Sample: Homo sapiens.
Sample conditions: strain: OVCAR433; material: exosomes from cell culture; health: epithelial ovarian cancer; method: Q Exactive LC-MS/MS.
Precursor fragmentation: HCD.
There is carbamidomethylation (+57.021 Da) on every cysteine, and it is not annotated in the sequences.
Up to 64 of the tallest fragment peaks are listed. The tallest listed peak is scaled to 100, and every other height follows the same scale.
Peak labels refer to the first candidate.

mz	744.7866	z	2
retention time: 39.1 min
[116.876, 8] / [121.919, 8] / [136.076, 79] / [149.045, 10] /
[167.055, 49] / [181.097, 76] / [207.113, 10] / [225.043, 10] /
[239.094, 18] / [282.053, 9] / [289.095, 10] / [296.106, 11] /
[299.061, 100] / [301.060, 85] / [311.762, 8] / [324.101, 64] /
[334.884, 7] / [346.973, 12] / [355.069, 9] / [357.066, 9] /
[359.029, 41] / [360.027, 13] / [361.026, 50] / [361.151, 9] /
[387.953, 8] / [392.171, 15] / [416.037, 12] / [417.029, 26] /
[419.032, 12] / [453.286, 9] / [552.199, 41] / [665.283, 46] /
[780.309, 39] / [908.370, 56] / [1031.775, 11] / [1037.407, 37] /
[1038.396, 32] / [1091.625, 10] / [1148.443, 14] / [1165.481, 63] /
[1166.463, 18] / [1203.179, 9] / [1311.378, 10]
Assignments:
ion	m/z
y3	392.17
y4	552.20
y5	665.28
y6	780.31
y7	908.37
y8	1037.41
y9	1165.48
b2	324.10
y9-NH3	1148.44
a2	296.11
Imm-Y	136.08
Peptide call: YCQEQDLCCRG
Certainty: 0.99
PTMs: only the fixed ones
Chemical formula: C57H89N19O22S3
Calculated mass: 1487.5592 Da
Mass error: -0.4 ppm
From protein: Tubulointerstitial nephritis antigen-like (TINAGL1, Q9GZM7)
Location: 47-57
Protein's organism: Homo sapiens
Precursor neutral mass: 1487.559 Da